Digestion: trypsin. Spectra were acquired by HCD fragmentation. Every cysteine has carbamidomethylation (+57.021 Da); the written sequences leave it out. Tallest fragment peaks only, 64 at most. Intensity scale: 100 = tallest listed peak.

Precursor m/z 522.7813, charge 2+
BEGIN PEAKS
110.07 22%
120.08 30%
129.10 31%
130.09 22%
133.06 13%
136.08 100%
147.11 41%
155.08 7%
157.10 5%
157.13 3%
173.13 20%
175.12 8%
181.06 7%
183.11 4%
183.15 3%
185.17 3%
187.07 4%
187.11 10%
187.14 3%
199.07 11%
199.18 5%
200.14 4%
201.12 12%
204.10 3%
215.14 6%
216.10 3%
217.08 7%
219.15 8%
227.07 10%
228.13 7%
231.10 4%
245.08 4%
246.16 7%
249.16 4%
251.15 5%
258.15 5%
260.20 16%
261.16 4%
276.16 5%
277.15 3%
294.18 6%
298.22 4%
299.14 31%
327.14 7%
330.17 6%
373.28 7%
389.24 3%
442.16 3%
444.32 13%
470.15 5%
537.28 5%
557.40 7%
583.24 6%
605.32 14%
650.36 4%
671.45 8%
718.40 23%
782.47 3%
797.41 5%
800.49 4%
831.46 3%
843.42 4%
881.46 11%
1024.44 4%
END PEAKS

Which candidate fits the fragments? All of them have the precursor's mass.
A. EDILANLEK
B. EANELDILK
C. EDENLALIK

C fits best. Matched b and y ions: 5 for A, 3 for B and 8 for C.

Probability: 0.99
Fragment assignments: 147.11: y1 | 260.20: y2 | 373.28: y3 | 444.32: y4 | 557.40: y5 | 671.45: y6 | 800.49: y7 | 245.08: b2 | 129.10: y1-18 | 130.09: y1-17 | 227.07: b2-18 | 470.15: b4-18 | 583.24: b5-18 | 217.08: a2 | 298.22: LAL internal